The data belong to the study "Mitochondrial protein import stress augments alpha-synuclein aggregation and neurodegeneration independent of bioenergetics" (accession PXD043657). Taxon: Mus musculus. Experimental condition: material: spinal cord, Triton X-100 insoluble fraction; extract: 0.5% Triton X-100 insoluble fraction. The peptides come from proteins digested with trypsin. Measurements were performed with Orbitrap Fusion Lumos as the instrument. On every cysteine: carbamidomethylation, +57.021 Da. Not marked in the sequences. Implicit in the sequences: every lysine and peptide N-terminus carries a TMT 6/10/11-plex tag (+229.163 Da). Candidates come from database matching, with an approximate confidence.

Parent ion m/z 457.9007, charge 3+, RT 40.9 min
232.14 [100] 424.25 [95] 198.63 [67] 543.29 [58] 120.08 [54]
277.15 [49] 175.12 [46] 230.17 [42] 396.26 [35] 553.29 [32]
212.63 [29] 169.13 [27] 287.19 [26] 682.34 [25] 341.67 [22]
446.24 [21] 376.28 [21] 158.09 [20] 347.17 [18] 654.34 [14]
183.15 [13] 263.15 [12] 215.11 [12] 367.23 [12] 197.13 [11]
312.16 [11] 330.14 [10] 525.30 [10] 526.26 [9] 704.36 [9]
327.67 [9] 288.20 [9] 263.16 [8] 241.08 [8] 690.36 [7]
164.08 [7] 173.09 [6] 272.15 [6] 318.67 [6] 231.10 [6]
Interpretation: GHEEFPVDGR - 0.99
Modified residues: only the fixed ones | Mass error: +1.5 ppm | Share of listed intensity explained: 80% | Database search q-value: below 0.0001
Annotation: 232.14 is y2, 424.25 is b2, 543.29 is y5, 120.08 is Imm-F, 277.15 is b3²⁺, 175.12 is y1, 230.17 is cleaved tag, 396.26 is a2, 553.29 is b3, 212.63 is b2²⁺, 169.13 is internal PV-CO, 287.19 is b1, 682.34 is b4, 341.67 is b4²⁺, 446.24 is y4, 158.09 is y1-NH3, 347.17 is y3, 654.34 is a4, 215.11 is y2-NH3, 197.13 is internal PV, 312.16 is internal PVD, 330.14 is y3-NH3, 525.30 is a3, 526.26 is y5-NH3, 690.36 is y6, 272.15 is y5²⁺